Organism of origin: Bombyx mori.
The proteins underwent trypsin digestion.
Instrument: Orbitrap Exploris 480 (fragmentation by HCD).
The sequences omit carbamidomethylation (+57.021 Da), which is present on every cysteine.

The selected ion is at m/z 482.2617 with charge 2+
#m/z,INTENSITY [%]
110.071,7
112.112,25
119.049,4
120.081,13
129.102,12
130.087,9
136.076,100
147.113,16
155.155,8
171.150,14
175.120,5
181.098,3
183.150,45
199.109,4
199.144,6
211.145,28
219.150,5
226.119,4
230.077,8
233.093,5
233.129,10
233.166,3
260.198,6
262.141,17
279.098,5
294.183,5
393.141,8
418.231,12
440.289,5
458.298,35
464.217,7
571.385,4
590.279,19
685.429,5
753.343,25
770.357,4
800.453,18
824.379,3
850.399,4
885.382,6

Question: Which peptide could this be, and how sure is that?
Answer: YN[Deamidated]NIPTIK
Conf.: 99%

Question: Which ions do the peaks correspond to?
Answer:
129.102,y1-H2O
130.087,y1-NH3
136.076,Imm-Y
147.113,y1
181.098,internal-PT-H2O
183.150,internal-IP-CO
199.109,internal-PT
211.145,internal-IP
230.077,internal-N[Deamidated]N
260.198,y2
279.098,b2
393.141,b3
440.289,y4-H2O
458.298,y4
571.385,y5
685.429,y6
800.453,y7

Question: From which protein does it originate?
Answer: Apolipophorins (A0A8R2AHC4), residues 3097 to 3104; the same sequence is also encoded elsewhere (other genes: 2).

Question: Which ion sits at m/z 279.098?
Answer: Assignment for m/z 279.098: b2, i.e. the first 2 residues (YN), charge 1+.

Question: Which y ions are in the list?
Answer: y1, y2, y4, y5, y6 and y7.

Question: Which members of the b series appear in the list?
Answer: b2 and b3.